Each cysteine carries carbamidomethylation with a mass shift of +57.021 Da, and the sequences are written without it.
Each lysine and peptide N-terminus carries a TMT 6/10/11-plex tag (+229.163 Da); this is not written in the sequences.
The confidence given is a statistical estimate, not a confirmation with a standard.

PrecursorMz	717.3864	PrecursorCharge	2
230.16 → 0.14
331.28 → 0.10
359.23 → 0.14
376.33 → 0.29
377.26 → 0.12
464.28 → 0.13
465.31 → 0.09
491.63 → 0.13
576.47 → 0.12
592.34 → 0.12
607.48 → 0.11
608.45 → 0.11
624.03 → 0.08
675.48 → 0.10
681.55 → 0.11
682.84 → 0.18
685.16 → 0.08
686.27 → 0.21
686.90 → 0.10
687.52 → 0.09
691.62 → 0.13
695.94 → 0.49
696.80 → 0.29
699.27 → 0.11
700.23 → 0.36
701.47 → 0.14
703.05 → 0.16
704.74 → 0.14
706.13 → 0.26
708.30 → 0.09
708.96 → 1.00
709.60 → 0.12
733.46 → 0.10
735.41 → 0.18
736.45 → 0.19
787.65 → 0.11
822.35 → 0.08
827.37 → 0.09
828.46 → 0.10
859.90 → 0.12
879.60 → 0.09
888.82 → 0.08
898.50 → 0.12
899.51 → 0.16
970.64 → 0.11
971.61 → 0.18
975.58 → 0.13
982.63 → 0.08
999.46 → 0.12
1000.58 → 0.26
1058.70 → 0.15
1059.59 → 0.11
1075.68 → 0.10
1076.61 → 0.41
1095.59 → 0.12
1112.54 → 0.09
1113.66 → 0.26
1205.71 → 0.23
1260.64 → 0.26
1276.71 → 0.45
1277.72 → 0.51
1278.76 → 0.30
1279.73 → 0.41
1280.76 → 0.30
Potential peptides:
1. ETFQYTLFR - secure, 99%
Calculated mass: 1432.7554 Da
Error: +2.0 ppm
Explained intensity: 12%
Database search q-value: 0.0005
Protein: Protein arginine N-methyltransferase 9 (PRMT9, Q6P2P2)
Species: Homo sapiens
Stretches of unproven order: T2-F3, F8-R9
Fragment matches: [(331.28, "a1"), (359.23, "b1"), (607.48, "b3"), (699.27, "y5"), (708.30, "parent-H2O++"), (735.41, "b4"), (827.37, "y6"), (898.50, "b5"), (999.46, "b6"), (1075.68, "y8"), (1095.59, "b7-NH3"), (1112.54, "b7")]

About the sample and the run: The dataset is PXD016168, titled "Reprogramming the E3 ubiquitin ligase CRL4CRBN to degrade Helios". Species sampled: Homo sapiens. Sample conditions: run type: fraction series; strain: Jurkat; material: cells; health: T-cell acute lymphoblastic leukemia cell line; time: 4 hours; tmt channels: vehicle (DMSO) x3, ALV1 1 µM, ALV2 1 µM; fraction: 11. enzyme=trypsin. Run on Orbitrap Fusion Lumos, fragmented with CID. Fragment masses are of low resolution, good to about 0.5 m/z.